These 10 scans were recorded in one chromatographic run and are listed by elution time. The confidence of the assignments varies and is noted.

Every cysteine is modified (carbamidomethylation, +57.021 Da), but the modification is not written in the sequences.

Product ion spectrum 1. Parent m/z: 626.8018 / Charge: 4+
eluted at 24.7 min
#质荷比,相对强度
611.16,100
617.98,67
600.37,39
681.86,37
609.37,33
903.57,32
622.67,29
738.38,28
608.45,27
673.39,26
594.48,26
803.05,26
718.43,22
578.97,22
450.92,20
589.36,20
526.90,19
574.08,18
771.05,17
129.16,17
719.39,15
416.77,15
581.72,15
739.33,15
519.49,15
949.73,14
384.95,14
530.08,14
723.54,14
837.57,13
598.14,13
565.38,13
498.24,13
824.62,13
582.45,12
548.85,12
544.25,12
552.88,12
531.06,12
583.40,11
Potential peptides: {"TREGNDLYHEM(+15.99)IESNVNKNPK": 0.99}
From protein: ATP synthase subunit beta (atpD, A0A1S1P256)
Measured neutral mass: 2503.178 Da
Peak assignments: 600.37 -> y5; 681.86 -> b11++; 903.57 -> b15++; 622.67 -> p-H2O++++; 738.38 -> b12++; 608.45 -> b10++; 803.05 -> b13++; 450.92 -> y8++; 129.16 -> y1-H2O; 519.49 -> y13+++; 837.57 -> b14-H2O++

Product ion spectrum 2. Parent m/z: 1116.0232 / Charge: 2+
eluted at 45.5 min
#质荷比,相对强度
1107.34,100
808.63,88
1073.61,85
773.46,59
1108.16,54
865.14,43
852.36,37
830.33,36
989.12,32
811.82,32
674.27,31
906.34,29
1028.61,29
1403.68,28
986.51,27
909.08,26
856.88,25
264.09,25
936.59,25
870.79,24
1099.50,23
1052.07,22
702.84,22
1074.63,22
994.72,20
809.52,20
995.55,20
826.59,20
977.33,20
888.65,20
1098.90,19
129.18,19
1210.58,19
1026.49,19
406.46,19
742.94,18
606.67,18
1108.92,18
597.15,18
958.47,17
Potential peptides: {"EGNDLYHEMIESNVNKNPK": 0.60, "something else": 0.40}
Measured neutral mass: 2230.032 Da
Peak assignments: 1107.34 -> p-H2O++; 852.36 -> y14++; 674.27 -> b6-H2O; 994.72 -> b17++; 129.18 -> y1-H2O; 958.47 -> b8

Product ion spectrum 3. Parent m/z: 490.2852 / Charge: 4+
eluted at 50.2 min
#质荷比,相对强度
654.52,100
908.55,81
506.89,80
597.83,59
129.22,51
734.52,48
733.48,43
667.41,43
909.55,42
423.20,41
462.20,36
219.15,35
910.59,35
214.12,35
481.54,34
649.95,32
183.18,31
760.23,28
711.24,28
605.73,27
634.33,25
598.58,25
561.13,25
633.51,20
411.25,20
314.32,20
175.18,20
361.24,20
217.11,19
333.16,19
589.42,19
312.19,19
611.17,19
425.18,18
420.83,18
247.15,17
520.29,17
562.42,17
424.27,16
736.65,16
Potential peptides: {"QLAGAPLLGTKPSLEAVHR": 0.99}
Measured neutral mass: 1957.112 Da
Peak assignments: 654.52 -> y12++; 908.55 -> y8; 506.89 -> y14+++; 597.83 -> y11++; 909.55 -> y8 M+1; 423.20 -> b5-H2O; 462.20 -> b10++; 214.12 -> a2; 711.24 -> y13++; 634.33 -> b7-NH3; 633.51 -> b7-H2O; 411.25 -> y3; 175.18 -> y1; 312.19 -> y2; 611.17 -> y5; 520.29 -> b6-H2O

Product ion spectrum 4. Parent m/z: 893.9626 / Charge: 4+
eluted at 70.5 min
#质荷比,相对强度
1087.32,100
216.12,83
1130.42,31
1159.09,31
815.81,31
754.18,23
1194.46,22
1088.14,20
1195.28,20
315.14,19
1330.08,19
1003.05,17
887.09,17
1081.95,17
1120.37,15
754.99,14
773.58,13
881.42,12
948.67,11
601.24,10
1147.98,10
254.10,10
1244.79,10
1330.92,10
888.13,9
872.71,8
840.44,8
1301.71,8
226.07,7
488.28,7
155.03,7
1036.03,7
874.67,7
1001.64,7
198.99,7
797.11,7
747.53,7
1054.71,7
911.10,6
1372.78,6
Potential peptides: {"TNVPGVYAIGDVAGPPMLAHKAEHEGVLCVETIK": 0.45, "TNVPGVYAIGDVAGPPMLAHKAEHEGVICVETIK": 0.45}
Measured neutral mass: 3571.821 Da
Peak assignments for the first candidate: 1087.32 -> y31+++ or b11; 216.12 -> b2; 1130.42 -> y20++; 1159.09 -> y21++; 1194.46 -> y22++; 315.14 -> b3; 1330.08 -> y25++; 887.09 -> y25+++; 1081.95 -> y19++; 1036.03 -> b21-H2O++; 1001.64 -> y9-NH3; 198.99 -> b2-NH3; 1054.71 -> y30+++; 911.10 -> y16++

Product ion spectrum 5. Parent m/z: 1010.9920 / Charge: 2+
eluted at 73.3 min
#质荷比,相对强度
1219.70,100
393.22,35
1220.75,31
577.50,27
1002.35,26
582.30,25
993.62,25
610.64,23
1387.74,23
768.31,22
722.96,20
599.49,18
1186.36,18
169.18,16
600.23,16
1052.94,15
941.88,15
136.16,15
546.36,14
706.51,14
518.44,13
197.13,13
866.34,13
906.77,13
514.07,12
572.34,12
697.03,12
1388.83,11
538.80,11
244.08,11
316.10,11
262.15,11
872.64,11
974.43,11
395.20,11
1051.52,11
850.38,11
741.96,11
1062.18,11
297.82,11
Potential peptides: {"FNGSNGGPAPESVTEAIFAR": 0.90}
Measured neutral mass: 2019.969 Da
Peak assignments: 1219.70 -> y11; 393.22 -> y3; 1220.75 -> y11 M+1; 577.50 -> y5; 1002.35 -> p-H2O++; 993.62 -> y9; 610.64 -> y11++; 1387.74 -> y13; 722.96 -> y14++; 706.51 -> y6; 906.77 -> y8; 1388.83 -> y13 M+1; 244.08 -> b2-H2O; 262.15 -> b2

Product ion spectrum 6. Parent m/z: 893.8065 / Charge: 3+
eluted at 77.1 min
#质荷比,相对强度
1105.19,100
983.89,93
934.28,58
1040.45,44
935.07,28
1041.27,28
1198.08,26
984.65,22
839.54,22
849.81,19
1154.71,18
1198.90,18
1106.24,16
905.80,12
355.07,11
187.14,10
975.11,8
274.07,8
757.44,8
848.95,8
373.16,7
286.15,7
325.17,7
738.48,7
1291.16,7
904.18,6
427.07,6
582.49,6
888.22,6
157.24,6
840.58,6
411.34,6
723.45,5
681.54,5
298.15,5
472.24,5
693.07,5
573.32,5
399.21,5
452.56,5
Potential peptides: {"VGESVEIVGIRPTTTTTVTGVEMFR": 0.99}
Measured neutral mass: 2678.398 Da
Peak assignments: 983.89 -> y18++; 934.28 -> y17++; 1040.45 -> y19++; 1198.08 -> y22++; 839.54 -> y7; 905.80 -> y16++; 355.07 -> b4-H2O; 187.14 -> b4++; 848.95 -> y15++; 373.16 -> b4; 286.15 -> b3; 738.48 -> y6; 1291.16 -> y24++; 582.49 -> y4; 888.22 -> p-H2O+++; 840.58 -> y7 M+1; 681.54 -> y5; 472.24 -> b5; 573.32 -> a6

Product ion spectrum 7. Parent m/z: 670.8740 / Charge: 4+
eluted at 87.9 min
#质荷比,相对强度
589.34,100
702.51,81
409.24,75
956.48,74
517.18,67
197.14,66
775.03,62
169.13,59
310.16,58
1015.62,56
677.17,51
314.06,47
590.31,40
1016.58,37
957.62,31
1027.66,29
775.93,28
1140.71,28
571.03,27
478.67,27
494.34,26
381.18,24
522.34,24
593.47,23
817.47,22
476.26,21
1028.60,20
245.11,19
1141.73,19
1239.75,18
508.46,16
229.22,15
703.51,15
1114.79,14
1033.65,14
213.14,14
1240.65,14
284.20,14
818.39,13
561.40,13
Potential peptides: {"HGPIALIDESVPVIVIAPHDAIFEK": 0.90}
From protein: Glutamine--fructose-6-phosphate aminotransferase [isomerizing] (glmS, A0AAX3WDS7)
Measured neutral mass: 2679.467 Da
Peak assignments: 589.34 -> b6; 702.51 -> b7; 409.24 -> b8++; 956.48 -> y8; 517.18 -> y14+++ or b10++; 775.03 -> y14++; 1015.62 -> b10-H2O; 677.17 -> y12++; 590.31 -> b6 M+1; 1016.58 -> b10-H2O M+1; 957.62 -> y8 M+1; 1027.66 -> y9; 1140.71 -> y10; 571.03 -> y10++; 817.47 -> b8; 476.26 -> b5; 1028.60 -> y9 M+1; 1141.73 -> y10 M+1; 1239.75 -> y11; 703.51 -> b7 M+1; 1033.65 -> b10; 1240.65 -> y11 M+1; 818.39 -> b8 M+1; 561.40 -> a6

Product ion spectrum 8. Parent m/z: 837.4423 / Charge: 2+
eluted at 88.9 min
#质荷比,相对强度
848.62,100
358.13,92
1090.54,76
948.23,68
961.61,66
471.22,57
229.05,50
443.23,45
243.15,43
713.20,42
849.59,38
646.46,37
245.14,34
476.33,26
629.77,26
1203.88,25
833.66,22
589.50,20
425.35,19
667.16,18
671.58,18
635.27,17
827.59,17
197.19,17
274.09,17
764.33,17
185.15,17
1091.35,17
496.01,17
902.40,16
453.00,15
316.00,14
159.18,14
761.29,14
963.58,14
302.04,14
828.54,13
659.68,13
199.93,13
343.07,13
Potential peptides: {"LDEIIEISDGIMVAR": 0.99}
From protein: Pyruvate kinase (pyk, A0A1S1P7P5)
Measured neutral mass: 1672.870 Da
Peak assignments: 848.62 -> y8; 358.13 -> b3; 1090.54 -> y10; 961.61 -> y9; 471.22 -> b4; 229.05 -> b2; 443.23 -> a4; 713.20 -> b6; 849.59 -> y8 M+1; 646.46 -> y6; 476.33 -> y4; 1203.88 -> y11; 589.50 -> y5; 1091.35 -> y10 M+1; 761.29 -> y7

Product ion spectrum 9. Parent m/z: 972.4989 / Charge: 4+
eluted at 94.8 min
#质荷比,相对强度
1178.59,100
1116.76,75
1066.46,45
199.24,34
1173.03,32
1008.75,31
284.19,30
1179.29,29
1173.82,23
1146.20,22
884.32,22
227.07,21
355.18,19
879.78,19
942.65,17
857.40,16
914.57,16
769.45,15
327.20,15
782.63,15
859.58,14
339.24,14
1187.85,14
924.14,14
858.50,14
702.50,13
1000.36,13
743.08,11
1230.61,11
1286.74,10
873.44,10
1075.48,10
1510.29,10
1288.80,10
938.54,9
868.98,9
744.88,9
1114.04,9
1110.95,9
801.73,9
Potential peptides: {"LIGAPPGYVGFDQGGLLTDGIDQHPHCVLLLDEIEK": 0.90}
From protein: ATP-dependent Clp protease ATP-binding subunit ClpA (clpA, A0A1S1P5W2)
Measured neutral mass: 3885.966 Da
Peak assignments: 1178.59 -> y32+++; 1116.76 -> y19++; 1066.46 -> y18++; 199.24 -> a2; 1173.03 -> y20++; 1008.75 -> y17++; 284.19 -> b3; 1146.20 -> y31+++; 227.07 -> b2; 355.18 -> b4; 769.45 -> b8; 327.20 -> a4; 782.63 -> y20+++; 859.58 -> y7; 1187.85 -> b12; 1286.74 -> y23++; 1510.29 -> y27++; 744.88 -> y19+++

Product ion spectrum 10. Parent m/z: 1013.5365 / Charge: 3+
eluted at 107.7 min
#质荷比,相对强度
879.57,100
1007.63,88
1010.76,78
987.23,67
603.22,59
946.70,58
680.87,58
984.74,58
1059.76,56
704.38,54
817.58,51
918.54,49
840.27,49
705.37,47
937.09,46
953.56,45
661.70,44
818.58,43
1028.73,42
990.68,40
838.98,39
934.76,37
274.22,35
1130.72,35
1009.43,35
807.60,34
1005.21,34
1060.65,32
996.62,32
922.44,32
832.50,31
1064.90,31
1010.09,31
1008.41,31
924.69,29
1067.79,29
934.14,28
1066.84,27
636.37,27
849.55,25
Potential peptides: {"LGVNLDDLLISQPDTGEQALEITDTLVR": 0.90}
From protein: Protein RecA (recA, A0A1S1P431)
Measured neutral mass: 3037.588 Da
Peak assignments: 879.57 -> y16++; 1007.63 -> p-H2O+++; 987.23 -> y18++; 603.22 -> y5; 946.70 -> y8; 1059.76 -> y9; 704.38 -> y6; 817.58 -> y7; 953.56 -> b9; 990.68 -> b19++; 274.22 -> y2; 1130.72 -> y10; 1060.65 -> y9 M+1; 1066.84 -> b10

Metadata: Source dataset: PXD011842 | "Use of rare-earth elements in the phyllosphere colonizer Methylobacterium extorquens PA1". The sample derives from Methylorubrum extorquens PA1. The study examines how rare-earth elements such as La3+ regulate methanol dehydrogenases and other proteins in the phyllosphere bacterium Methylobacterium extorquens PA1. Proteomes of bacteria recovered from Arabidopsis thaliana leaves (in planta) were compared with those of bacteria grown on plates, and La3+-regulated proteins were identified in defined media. Sample conditions: strain: PA1; material: bacterial cells. Enzymatic digestion was performed using trypsin. Tandem mass spectra were obtained on Orbitrap Fusion by means of HCD fragmentation. The fragment scans are low resolution (about ±0.5 m/z).